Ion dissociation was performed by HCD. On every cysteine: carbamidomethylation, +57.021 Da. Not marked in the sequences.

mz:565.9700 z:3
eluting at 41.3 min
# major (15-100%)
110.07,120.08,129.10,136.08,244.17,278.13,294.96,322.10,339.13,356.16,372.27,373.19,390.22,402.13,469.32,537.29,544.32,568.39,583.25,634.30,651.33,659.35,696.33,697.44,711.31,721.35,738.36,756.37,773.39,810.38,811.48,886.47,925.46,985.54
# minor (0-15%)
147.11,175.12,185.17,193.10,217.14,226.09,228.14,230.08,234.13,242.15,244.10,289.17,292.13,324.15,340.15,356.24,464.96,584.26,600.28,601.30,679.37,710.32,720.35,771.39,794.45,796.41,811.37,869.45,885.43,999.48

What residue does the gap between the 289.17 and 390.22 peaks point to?
Spacing 101.05 -> threonine (T), residue mass 101.05.

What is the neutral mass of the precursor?
The value is 1694.888 Da, the product of (m/z − 1.00728) and 3.

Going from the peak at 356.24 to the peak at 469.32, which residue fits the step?
Subtraction gives 113.08, which matches the residue mass of leucine or isoleucine (L/I) (113.08).

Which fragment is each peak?
  120.08 imm. F
  175.12 y1
  289.17 y2
  356.24 b3
  373.19 y3-17
  390.22 y3
  469.32 b4
  537.29 y4
  568.39 b5
  634.30 y5-17
  651.33 y5
  697.44 b6
  720.35 y6-18
  738.36 y6
  794.45 b7-17
  811.48 b7
  885.43 y7
  999.48 y8

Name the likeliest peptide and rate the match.
#1 KQVLVENFSNFTNR (99%)

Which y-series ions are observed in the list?
y1, y2, y3, y4, y5, y6, y7 and y8.

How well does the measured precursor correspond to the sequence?
The calculated m/z comes out at 565.9653, for an error of +8.3 ppm.

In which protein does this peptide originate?
Thromboxane-A synthase (TBXAS1, P24557), residues 97 to 110.